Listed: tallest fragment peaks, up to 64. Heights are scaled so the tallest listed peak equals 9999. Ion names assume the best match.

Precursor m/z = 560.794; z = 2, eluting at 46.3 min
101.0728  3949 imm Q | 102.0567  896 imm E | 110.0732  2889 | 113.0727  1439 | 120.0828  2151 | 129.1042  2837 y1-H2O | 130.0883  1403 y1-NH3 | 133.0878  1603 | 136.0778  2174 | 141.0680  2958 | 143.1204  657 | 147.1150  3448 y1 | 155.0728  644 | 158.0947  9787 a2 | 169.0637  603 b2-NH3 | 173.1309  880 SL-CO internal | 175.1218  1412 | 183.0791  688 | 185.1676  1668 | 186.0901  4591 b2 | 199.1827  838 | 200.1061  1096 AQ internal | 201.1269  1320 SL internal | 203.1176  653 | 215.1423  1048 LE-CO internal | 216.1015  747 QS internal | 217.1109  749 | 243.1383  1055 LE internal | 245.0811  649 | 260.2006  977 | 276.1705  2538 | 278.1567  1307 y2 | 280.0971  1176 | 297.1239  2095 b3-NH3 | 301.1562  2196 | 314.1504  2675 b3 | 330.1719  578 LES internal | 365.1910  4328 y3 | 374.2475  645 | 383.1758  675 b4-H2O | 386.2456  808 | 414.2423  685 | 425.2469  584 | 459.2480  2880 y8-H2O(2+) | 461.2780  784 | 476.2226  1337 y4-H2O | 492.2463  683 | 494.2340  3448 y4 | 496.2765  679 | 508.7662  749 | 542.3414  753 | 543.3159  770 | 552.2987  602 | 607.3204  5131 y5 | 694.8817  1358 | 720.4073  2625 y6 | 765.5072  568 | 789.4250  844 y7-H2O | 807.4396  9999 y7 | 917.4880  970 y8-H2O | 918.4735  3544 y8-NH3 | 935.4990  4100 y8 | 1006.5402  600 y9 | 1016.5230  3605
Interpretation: NAQSLLESMK
P(correct): 99%
Lower-ranked matches: n/a
Formula: C46H81N13O17S
Monoisotopic mass: 1119.5594 Da
Backbone bonds with an ion: 9 of 9
Source protein: ABC transporter (ATP-binding protein) efflux of cationic peptides bacitracin ABC efflux transporter (yxdL, A0A1D2L950)
Protein positions: 181-190
Order not shown by the fragments: none

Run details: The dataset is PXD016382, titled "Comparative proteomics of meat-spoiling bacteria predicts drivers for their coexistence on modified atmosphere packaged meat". Sample details: material: bacterial cells; medium: meat simulation medium; time: exponential growth phase. Cleavage enzyme: trypsin. Run on Q Exactive HF-X, fragmented with HCD.